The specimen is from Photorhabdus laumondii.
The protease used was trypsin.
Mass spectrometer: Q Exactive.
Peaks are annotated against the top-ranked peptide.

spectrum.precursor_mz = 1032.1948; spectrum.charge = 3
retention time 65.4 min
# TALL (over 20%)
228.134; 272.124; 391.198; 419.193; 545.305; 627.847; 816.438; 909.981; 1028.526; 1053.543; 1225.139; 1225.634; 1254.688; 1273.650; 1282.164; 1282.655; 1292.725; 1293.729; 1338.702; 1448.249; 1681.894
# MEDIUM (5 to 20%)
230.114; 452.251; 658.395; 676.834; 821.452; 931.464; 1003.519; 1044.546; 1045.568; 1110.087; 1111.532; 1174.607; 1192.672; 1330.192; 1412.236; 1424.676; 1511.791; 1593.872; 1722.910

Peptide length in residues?
It contains 27 residues.

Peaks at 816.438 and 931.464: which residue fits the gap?
The difference is 115.026, which corresponds to aspartate (D), residue mass 115.027.

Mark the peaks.
452.251 (y4+); 816.438 (y7+ +HQV); 931.464 (y8+ +D); 1044.546 (y9+ +L); 1254.688 (y11+ +PL); 627.847 (y11++); 1511.791 (y13+ +EQ); 1681.894 (y15+ +GI); 909.981 (y16++ +H); 1053.543 (y18++ +TW); 1110.087 (y19++ +L); 1174.607 (y20++ +E); 1225.139 (y21++ +T); 1282.164 (y22++ +N); 1338.702 (y23++ +L); 1412.236 (y24++ +F); 272.124 (b3+ +AEA); 419.193 (b4+ +F); 1273.650 (y22-NH3++); 1330.192 (y23-NH3++); 391.198 (a4+); 1225.634 (y21++ iso1); 1282.655 (y22++ iso1)

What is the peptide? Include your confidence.
AEAFLNTELTWHGIEQPLLDHQVSAFK
Conf.: high, 99%
Probably mixed in: NIIESNVTSGLIYLPSSVR, charge 2, m/z 1031.56; its peaks: 228.134 (b2+); 545.305 (y5+); 658.395 (y6+); 821.452 (y7+); 1292.725 (y12+)